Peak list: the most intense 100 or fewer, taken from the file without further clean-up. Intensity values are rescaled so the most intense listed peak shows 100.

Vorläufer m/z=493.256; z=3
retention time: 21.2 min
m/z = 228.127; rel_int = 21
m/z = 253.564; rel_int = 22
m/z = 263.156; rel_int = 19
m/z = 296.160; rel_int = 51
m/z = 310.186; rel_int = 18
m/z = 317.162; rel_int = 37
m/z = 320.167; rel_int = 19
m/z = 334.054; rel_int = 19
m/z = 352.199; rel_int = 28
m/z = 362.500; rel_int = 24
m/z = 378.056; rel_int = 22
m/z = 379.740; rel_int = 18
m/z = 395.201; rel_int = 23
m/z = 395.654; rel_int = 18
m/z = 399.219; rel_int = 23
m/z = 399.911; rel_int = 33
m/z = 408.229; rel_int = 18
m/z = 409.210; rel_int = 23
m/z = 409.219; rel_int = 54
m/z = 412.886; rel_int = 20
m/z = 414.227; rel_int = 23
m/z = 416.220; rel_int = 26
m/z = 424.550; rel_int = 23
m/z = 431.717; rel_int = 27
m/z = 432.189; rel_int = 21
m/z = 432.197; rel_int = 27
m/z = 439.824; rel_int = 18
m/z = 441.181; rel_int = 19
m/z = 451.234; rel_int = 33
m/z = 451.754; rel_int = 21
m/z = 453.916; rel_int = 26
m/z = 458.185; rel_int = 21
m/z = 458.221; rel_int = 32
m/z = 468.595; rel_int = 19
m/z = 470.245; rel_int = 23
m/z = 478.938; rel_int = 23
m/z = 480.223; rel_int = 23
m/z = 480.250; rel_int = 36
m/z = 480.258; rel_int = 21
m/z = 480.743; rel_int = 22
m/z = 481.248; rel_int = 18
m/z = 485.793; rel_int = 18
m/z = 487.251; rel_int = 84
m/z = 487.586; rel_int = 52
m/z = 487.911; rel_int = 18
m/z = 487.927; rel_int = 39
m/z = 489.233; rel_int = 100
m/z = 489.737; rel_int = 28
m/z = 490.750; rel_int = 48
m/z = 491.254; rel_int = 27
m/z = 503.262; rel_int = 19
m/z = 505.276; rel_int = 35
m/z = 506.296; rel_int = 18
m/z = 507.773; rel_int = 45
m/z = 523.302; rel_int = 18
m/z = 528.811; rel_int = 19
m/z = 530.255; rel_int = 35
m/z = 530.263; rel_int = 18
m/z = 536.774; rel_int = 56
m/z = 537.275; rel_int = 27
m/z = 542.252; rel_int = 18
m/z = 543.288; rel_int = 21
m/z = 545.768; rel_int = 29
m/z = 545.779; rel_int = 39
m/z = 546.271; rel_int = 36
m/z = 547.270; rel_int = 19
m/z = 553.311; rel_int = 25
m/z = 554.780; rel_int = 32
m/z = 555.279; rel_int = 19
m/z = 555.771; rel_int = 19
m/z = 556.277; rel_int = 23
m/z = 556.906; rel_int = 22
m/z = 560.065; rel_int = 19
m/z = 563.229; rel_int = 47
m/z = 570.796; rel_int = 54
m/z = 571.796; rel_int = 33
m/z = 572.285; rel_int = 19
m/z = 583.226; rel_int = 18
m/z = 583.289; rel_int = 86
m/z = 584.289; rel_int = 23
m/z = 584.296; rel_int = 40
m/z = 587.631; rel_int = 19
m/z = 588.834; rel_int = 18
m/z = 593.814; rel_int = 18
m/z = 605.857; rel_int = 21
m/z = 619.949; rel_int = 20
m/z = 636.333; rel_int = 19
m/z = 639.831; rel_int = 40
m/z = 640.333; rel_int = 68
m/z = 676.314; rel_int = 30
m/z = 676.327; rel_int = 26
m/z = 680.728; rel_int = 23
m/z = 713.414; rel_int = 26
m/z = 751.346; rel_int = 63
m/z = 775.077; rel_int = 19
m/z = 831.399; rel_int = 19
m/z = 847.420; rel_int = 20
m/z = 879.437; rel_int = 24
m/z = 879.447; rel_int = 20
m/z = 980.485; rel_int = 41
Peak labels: 320.167 [y3], 505.276 [y5], 636.333 [y6], 751.346 [y7], 879.447 [y8], 980.485 [y9], 490.750 [y9²⁺], 554.780 [y11²⁺], 583.289 [y12²⁺], 639.831 [y13²⁺], 487.251 [b10²⁺], 431.717 [y8-NH3²⁺], 545.768 [y11-H2O²⁺], 546.271 [y11-NH3²⁺], 296.160 [b3-NH3], 352.199 [b4-H2O], 409.219 [b5-H2O], 480.258 [b6-H2O], 570.796 [b12-H2O²⁺], 317.162 [internal MGK], 432.189 [internal KDMG], 491.254 [y9²⁺ M+1], 555.279 [y11²⁺ M+1]
Peptide matches:
#1 QALGGATKDMGKMLG (confidence 99%)
Molecular formula: C61H108N18O20S2; Calculated monoisotopic mass: 1476.7429 Da; Bonds covered: 9 of 14; Neutral mass: 1476.746 Da

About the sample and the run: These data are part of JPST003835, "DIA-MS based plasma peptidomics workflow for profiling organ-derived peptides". The sample was sourced from Mus musculus. Experimental condition: material: hippocampus; extract: endogenous peptide extract. The peptides under study were measured in the absence of a protease digestion step. Spectra from timsTOF HT.